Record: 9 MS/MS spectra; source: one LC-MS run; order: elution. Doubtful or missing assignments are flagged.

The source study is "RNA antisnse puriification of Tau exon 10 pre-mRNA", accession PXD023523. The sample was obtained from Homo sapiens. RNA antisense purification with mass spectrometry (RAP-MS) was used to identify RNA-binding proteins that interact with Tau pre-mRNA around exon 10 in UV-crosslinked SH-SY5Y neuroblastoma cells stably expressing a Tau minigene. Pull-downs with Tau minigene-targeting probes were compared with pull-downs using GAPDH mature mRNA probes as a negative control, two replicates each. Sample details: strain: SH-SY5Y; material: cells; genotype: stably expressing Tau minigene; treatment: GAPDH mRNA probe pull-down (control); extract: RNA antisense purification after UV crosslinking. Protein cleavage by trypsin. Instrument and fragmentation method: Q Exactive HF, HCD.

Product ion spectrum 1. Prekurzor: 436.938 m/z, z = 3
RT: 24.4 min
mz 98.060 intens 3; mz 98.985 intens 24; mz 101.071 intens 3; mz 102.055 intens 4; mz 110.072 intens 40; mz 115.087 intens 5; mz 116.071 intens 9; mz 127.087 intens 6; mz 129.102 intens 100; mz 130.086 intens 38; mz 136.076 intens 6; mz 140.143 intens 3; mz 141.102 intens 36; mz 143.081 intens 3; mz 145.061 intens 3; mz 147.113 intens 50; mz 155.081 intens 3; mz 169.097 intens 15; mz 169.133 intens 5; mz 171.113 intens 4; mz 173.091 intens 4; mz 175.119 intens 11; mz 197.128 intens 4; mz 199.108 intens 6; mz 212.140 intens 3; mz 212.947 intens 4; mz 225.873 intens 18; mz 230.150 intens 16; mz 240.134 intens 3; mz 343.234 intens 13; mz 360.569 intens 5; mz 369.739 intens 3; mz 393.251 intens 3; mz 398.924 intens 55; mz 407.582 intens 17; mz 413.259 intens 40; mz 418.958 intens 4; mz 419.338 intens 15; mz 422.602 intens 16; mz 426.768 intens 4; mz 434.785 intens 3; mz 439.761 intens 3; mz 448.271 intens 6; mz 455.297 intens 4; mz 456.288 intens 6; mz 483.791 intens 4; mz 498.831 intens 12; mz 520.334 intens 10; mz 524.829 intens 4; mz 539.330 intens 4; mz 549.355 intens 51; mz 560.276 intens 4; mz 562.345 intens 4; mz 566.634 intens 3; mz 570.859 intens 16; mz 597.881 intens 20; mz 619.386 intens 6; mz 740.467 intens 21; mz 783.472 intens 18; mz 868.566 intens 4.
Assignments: y1 +K 147.113 | y3 +PV 343.234 | y7 740.467 | y8 +K 868.566 | y8^2 434.785 | y9^2 +K[Carbamyl] 520.334 | y10^2 +T 570.859 | y11^2 +P 619.386 | y11^3 413.259 | b2 +AP 169.097 | b9^2 483.791 | y1-18 129.102 | y1-17 130.086 | y10-17^2 562.345 | a2 141.102
Peptide: APTK[Carbamyl]KPKATPVK
Est. probability: 60%
Competing matches: APTKK[Carbamyl]PKATPVK (confidence 15%); APTKKPK[Carbamyl]ATPVK (confidence 10%)
Positional isomers that this scan does not fully resolve.

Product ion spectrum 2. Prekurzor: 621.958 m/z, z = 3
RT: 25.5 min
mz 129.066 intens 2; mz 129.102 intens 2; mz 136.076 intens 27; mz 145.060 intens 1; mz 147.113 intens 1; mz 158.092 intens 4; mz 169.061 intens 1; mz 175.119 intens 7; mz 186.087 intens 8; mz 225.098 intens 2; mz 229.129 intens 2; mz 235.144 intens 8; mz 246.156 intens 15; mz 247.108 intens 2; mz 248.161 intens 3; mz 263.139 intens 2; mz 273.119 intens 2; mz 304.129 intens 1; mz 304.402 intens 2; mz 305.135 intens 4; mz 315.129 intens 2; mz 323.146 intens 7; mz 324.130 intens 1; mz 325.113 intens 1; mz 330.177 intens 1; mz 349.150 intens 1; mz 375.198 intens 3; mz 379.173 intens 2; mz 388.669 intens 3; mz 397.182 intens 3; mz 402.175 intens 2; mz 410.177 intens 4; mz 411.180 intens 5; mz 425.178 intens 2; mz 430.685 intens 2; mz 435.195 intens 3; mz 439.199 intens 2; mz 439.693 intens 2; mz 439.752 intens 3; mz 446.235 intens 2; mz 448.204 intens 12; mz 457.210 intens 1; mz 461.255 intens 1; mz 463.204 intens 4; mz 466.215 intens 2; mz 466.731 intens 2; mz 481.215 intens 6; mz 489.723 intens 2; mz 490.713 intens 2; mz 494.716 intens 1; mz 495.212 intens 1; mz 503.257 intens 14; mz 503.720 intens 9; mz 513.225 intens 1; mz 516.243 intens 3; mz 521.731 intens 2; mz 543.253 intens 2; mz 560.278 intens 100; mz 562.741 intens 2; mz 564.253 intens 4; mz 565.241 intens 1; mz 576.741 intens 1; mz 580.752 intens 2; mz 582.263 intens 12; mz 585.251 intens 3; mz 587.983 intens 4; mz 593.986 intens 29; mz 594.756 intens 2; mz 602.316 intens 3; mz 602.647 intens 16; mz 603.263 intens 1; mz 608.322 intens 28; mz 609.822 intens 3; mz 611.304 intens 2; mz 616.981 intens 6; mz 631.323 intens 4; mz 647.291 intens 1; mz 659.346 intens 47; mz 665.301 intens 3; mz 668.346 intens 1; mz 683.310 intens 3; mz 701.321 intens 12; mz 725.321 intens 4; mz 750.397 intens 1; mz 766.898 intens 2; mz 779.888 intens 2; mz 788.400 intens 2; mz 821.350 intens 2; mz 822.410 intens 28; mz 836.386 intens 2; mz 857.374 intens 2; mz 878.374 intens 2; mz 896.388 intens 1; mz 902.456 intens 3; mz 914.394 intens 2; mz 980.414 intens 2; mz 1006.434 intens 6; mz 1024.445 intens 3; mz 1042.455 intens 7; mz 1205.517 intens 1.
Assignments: none
Peptide: unassigned

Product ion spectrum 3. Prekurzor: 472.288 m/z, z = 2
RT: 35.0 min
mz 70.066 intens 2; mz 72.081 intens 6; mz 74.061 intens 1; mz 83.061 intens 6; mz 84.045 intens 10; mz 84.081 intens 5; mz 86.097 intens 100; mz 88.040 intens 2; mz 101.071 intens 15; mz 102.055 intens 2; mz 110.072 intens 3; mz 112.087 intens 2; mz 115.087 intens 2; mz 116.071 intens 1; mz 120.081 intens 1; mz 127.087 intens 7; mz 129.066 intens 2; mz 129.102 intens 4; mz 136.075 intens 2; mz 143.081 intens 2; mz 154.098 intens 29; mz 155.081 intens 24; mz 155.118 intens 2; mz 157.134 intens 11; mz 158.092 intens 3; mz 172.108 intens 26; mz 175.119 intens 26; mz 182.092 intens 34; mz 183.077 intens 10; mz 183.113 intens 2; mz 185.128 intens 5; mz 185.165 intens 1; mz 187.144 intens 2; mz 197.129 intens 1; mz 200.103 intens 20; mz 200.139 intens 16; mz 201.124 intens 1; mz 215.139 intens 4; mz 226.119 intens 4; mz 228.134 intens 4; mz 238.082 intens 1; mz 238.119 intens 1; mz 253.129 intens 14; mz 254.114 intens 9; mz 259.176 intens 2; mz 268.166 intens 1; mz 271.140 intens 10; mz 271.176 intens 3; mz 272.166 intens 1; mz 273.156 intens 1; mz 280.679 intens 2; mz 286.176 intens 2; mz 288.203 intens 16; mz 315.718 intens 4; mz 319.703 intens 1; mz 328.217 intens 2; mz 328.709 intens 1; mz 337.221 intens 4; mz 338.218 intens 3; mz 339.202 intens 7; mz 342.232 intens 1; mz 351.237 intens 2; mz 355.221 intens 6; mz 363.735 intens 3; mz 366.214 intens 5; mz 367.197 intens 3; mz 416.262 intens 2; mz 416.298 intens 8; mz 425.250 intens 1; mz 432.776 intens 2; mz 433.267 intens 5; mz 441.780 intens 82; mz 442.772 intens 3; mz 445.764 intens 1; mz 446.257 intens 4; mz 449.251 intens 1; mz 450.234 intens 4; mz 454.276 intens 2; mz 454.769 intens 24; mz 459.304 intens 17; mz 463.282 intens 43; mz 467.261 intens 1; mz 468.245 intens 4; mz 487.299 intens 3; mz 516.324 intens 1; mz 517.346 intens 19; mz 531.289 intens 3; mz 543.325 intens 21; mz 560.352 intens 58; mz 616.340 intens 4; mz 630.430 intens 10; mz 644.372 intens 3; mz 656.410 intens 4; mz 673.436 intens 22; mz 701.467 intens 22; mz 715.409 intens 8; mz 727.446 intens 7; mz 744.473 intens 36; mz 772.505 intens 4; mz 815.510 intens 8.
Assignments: y1 +R 175.119 | y2 +L 288.203 | y3 +K[Carbamyl] 459.304 | y4 +T 560.352 | y4^2 280.679 | y5 +L 673.436 | y5^2 337.221 | y6 +A 744.473 | y7 +A 815.510 | b2 +QA 200.103 | b3 +A 271.140 | y1-17 158.092 | y2-17 271.176 | y4-17 543.325 | y4-17^2 272.166 | y5-17 656.410 | y5-18^2 328.217 | y5-17^2 328.709 | y6-17 727.446 | y6-18^2 363.735 | b2-18 182.092 | b2-17 183.077 | b3-18 253.129 | b3-17 254.114 | b4-18 366.214 | b4-17 367.197 | b5-18 467.261 | b5-17 468.245 | a1 101.071 | a2 172.108 | parent-18^2 463.282 | AA-28 internal 115.087 | AA internal 143.081 | AL-28 internal 157.134 | AL internal 185.128 | LT-28 internal 187.144 | LT-18 internal 197.129 | LT internal 215.139 | ALT-18 internal 268.166 | TK[Carbamyl] internal 273.156 | ALT internal 286.176 | imm(T) 74.061 | imm(Q-17) 84.045 | imm(L/I) 86.097 | imm(R-17) 112.087
Peptide: QAALTK[Carbamyl]LR
Est. probability: 90%
Monoisotopic mass: 942.5611 Da
Bonds covered: 7 of 7

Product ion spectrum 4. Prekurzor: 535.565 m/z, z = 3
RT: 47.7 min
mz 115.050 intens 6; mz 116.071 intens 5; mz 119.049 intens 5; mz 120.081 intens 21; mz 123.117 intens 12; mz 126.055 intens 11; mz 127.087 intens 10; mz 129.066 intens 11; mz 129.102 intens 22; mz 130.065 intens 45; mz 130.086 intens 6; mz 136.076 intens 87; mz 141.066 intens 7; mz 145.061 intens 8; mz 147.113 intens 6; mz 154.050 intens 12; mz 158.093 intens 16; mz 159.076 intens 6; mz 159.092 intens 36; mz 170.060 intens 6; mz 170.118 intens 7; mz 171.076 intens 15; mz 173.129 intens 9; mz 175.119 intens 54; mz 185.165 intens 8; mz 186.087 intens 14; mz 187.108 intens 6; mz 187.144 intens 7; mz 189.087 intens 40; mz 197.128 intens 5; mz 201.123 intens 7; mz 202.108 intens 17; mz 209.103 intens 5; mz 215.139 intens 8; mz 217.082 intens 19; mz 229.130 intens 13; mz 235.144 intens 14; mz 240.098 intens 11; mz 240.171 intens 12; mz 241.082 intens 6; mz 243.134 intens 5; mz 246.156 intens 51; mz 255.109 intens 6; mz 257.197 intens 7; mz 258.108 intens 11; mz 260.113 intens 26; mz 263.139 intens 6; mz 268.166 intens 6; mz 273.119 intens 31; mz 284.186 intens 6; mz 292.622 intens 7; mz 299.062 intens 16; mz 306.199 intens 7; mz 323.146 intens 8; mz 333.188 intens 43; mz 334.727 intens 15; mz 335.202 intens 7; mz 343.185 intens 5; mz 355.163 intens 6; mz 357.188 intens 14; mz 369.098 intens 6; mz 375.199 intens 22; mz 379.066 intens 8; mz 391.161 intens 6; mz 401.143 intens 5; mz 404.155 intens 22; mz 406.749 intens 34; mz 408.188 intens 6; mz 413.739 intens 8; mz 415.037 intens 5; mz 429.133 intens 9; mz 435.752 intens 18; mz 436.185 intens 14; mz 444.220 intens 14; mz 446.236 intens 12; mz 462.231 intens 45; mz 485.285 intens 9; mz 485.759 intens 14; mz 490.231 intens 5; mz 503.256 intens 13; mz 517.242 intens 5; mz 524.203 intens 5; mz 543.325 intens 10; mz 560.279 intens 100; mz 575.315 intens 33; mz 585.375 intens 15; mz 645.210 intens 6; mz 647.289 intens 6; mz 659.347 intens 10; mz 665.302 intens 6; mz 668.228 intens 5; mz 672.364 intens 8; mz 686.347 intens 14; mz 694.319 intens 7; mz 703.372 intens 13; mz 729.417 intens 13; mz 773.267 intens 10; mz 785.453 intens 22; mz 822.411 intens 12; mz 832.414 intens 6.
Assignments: y1 +R 175.119 | y2 +A 246.156 | y3 +S 333.188 | y4 +E 462.231 | y5 +L 575.315 | y6 +Q 703.372 | y7 +E 832.414 | b2 +SE 217.082 | b5 +QE[Cation:Al]F 645.210 | b6 +Q 773.267 | y1-17 158.093 | y2-17 229.130 | y4-18 444.220 | y6-17 686.347 | y6-18^2 343.185 | a2 189.087 | QE[Cation:Al]F internal 429.133 | imm(F) 120.081
Peptide: SEQEFQEQLESAR + an aluminium ion in place of three protons (+23.958 Da) (site open)
Est. probability: 90%

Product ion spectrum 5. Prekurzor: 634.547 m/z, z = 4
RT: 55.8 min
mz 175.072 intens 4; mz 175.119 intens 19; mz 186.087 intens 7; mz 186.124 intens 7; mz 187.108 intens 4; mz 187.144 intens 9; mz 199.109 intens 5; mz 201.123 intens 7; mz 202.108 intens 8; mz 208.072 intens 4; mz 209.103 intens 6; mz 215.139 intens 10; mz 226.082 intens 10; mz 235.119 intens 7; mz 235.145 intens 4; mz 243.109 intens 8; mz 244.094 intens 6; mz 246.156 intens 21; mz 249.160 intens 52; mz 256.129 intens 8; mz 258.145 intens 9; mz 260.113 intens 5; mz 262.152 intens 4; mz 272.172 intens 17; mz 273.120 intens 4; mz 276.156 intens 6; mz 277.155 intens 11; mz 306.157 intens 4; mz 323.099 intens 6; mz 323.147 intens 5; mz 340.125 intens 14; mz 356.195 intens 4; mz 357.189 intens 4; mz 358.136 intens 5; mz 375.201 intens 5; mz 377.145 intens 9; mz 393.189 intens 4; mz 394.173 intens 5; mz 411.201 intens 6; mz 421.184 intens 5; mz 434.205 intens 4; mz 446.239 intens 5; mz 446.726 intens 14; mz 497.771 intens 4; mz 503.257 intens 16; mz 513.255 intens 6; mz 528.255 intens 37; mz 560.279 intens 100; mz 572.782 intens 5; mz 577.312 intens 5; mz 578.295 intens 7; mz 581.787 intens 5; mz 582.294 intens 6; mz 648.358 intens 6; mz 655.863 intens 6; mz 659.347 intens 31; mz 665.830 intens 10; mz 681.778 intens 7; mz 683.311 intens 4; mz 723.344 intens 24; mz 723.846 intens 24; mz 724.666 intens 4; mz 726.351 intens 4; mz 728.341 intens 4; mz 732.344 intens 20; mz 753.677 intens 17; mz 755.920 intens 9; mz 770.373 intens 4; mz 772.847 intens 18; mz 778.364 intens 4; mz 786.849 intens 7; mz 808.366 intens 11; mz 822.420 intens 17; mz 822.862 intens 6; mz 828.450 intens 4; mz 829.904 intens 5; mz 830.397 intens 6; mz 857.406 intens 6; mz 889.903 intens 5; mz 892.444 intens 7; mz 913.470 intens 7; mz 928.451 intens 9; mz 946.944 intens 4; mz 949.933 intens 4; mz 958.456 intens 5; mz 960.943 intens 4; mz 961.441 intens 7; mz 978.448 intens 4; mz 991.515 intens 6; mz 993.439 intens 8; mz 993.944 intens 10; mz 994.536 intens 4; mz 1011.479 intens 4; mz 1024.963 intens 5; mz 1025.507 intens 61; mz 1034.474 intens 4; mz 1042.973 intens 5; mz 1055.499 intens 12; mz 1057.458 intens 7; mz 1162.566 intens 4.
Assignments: y2 +EK 276.156 | y6 648.358 | y8 +PM[Oxidation] 892.444 | y8^2 446.726 | y18^2 949.933 | y19^2 +S 993.439 | y20^2 +V 1042.973 | b2 +YL 277.155 | y2-18 258.145 | y7-17 778.364 | y8-64 828.450 | y19-64^2 961.441 | y20-17^2 1034.474 | a2 249.160 | y19^2 isotope 993.944
Peptide: YLSSVSSQETQGGPLAPM[Oxidation]TGTIEK and a calcium ion in place of two protons (+37.947 Da), position not fixed by the fragments
Est. probability: 40%

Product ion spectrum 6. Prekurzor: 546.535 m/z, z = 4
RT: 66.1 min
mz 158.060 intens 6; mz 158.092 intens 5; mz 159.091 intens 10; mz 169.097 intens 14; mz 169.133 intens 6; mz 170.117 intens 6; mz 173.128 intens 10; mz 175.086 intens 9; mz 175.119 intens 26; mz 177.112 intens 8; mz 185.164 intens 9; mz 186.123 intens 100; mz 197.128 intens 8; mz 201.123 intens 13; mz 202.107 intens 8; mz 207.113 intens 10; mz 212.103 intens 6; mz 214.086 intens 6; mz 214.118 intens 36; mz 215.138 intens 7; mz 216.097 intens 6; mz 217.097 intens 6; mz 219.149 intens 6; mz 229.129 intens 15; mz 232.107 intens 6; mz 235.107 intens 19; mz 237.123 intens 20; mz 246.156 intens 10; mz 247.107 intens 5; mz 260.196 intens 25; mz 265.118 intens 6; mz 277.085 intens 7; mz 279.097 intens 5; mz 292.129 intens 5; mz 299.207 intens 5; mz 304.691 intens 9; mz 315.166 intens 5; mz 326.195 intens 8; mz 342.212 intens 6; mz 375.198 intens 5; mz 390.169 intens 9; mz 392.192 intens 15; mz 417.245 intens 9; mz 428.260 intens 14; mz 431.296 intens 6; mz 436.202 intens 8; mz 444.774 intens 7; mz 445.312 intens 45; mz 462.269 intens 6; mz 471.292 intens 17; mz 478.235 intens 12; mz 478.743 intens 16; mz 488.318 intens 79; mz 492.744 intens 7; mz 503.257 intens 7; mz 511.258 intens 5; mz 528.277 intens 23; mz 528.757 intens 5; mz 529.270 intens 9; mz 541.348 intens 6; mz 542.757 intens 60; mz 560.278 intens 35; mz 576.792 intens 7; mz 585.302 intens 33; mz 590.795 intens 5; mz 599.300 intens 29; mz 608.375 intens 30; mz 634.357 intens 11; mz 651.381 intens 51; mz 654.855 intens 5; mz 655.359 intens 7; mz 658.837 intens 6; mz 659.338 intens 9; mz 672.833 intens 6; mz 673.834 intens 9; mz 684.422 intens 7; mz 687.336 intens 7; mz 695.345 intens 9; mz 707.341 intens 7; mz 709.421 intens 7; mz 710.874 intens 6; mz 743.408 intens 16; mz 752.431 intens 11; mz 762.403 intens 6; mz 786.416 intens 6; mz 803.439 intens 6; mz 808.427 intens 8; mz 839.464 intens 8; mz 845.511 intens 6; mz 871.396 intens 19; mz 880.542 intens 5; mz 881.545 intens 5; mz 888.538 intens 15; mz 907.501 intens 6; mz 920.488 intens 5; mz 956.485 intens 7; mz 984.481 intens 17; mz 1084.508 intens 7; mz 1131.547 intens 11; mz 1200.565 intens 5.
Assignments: y2 +IK 260.196 | y3 +K[Carbamyl] 431.296 | y4 +G 488.318 | y5 +Y 651.381 | y5^2 326.195 | y6 +T 752.431 | y7 +S 839.464 | b2 +NV 214.118 | b3 +T 315.166 | b6 +KDH 695.345 | b7 +I 808.427 | b8^2 +M[Oxidation] 478.235 | b9 +E 1084.508 | b9^2 542.757 | b10^2 +I 599.300 | b11^2 +F 672.833 | y4-17 471.292 | y5-17 634.357 | b12-18^2 707.341 | a2 186.123 | GK[Carbamyl]I internal 342.212 | IM[Oxidation]E internal 390.169 | YGK[Carbamyl] internal 392.192
Peptide: NVTKDHIM[Oxidation]EIFSTYGK[Carbamyl]IK
Est. probability: 90%
Monoisotopic mass: 2182.1092 Da
Bonds covered: 13 of 17

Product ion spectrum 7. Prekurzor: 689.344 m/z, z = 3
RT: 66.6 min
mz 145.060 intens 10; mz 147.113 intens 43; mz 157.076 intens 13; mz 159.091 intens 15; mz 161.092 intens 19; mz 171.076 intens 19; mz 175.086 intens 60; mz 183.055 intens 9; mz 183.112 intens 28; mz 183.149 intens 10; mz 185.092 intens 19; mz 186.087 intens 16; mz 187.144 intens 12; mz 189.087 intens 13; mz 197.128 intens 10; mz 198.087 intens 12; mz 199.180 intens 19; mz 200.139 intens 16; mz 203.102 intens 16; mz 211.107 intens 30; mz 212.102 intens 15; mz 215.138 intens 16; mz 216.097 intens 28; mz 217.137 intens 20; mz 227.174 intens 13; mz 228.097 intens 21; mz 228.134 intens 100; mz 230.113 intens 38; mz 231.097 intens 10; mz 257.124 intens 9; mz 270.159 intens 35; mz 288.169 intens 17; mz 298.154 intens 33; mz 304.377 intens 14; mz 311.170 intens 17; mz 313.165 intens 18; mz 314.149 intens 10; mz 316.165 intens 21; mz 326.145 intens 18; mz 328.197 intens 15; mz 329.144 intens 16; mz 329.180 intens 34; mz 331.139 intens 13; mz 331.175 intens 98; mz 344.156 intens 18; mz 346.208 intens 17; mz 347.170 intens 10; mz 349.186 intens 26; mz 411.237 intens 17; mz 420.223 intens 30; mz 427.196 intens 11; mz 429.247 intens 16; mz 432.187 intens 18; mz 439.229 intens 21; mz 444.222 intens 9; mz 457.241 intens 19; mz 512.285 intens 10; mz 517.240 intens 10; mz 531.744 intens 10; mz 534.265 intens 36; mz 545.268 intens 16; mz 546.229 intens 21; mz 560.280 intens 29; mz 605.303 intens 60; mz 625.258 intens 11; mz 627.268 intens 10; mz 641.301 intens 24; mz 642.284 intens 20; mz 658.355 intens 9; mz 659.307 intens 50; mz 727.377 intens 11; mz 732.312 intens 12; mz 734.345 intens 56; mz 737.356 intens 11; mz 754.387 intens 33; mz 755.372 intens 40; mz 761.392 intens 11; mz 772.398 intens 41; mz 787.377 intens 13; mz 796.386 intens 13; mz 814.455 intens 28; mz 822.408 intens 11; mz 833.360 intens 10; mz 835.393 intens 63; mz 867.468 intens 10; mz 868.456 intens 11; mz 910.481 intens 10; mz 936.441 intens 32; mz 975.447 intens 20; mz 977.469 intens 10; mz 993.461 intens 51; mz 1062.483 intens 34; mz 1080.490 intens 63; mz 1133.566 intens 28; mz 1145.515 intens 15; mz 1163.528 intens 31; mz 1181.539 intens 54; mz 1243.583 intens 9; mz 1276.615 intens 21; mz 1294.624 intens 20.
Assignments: none
Peptide: no confident match

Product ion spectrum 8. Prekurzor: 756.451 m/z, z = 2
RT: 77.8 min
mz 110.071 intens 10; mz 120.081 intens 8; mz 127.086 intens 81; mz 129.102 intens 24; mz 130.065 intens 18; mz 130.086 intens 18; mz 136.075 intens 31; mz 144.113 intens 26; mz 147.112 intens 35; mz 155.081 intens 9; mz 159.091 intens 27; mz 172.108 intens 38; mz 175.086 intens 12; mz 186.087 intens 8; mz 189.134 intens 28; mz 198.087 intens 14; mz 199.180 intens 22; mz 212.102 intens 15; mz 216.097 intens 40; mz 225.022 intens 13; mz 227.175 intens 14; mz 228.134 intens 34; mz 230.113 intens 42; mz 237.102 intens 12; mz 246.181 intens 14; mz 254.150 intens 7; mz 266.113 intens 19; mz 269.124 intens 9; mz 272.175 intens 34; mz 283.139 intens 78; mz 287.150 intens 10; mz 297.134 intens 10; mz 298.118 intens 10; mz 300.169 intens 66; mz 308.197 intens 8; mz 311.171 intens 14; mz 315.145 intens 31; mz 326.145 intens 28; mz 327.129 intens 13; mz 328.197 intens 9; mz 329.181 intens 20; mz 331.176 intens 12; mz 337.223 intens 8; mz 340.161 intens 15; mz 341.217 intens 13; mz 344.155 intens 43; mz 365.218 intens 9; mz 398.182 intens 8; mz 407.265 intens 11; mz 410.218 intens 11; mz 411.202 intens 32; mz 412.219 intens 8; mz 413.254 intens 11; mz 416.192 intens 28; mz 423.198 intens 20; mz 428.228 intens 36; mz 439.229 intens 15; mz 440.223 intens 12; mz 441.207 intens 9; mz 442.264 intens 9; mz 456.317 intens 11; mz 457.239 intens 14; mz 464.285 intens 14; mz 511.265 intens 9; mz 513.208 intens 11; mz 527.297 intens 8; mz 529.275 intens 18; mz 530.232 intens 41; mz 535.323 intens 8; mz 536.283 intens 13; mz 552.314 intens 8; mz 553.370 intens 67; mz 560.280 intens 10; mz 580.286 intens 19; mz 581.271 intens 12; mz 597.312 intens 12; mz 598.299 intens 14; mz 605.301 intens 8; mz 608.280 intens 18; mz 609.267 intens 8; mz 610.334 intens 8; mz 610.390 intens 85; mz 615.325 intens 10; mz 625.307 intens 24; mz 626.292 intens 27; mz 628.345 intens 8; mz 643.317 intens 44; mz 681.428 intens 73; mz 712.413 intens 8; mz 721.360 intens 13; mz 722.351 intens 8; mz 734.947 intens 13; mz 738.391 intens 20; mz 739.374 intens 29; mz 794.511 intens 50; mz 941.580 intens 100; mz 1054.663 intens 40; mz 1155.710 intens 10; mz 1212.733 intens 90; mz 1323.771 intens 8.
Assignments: y1 +K 147.112 | y2 +V 246.181 | y4 +PL 456.317 | y5 +P 553.370 | y6 +G 610.390 | y7 +A 681.428 | y7^2 341.217 | y8 +L 794.511 | y9 +F 941.580 | y10 +I 1054.663 | y11 +T 1155.710 | y12 +G 1212.733 | b2 +K[Carbamyl]Q 300.169 | y1-18 129.102 | y1-17 130.086 | y13-17 1323.771 | b2-17 283.139 | b3-17 340.161 | b4-18 440.223 | b4-17 441.207 | a1 144.113 | PPL internal 308.197 | GPPL internal 365.218 | PPLV internal 407.265 | imm(F) 120.081
Peptide: K[Carbamyl]QGTIFLAGPPLVK
Est. probability: 90%
Monoisotopic mass: 1510.8871 Da
Bonds covered: 11 of 13

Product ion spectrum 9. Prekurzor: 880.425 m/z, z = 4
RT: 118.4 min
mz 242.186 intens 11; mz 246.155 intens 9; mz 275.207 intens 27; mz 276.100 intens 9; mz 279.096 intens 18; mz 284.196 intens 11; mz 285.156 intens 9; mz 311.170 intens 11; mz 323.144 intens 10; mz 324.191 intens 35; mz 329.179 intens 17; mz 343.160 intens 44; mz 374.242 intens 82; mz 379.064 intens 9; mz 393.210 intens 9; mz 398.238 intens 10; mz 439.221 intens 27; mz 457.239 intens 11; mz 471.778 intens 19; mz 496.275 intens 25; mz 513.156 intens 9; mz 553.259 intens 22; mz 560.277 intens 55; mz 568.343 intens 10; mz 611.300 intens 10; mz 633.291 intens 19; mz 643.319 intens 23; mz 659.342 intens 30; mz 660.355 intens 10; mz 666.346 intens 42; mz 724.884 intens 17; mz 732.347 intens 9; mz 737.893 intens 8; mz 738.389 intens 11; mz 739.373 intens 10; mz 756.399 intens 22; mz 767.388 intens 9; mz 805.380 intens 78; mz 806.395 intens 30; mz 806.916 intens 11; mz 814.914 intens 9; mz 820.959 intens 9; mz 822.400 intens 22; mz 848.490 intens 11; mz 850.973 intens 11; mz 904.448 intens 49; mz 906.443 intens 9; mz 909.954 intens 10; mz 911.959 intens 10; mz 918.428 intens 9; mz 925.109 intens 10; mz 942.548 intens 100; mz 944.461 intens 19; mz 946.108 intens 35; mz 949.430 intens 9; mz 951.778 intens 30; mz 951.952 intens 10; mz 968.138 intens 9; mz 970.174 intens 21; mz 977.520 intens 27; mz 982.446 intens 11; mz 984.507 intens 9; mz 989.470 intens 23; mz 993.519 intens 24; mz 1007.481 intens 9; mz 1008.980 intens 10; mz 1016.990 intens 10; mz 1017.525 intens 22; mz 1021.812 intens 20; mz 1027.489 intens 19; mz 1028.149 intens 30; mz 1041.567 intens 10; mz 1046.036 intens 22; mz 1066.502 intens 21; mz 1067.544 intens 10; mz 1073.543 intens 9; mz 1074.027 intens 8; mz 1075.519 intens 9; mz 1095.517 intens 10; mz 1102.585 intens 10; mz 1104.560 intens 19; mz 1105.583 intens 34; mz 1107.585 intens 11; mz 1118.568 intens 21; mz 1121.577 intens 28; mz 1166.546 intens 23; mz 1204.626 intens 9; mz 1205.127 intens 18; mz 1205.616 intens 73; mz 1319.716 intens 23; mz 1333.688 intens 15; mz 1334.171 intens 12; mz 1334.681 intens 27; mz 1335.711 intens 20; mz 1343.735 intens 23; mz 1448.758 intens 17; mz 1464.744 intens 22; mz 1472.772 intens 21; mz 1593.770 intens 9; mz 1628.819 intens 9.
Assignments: y2 +KK 275.207 | y7 848.490 | y8 +E 977.520 | y9 +Q 1105.583 | y11 +TL 1319.716 | y11^2 660.355 | y12 +E 1448.758 | y12^2 724.884 | y15^2 +M[Dioxidation]QY 951.952 | y23^3 946.108 | y25^3 +NL 1021.812 | y16-18^2 1007.481 | b3-17 324.191 | b4-17 439.221 | b5-17 553.259 | b6-17 666.346 | b7-17 767.388 | b9-17 1027.489
Peptide: QVLDNLTMEKSDLEM[Dioxidation]QYETLQEELM[Oxidation]ALKK
Est. probability: 30%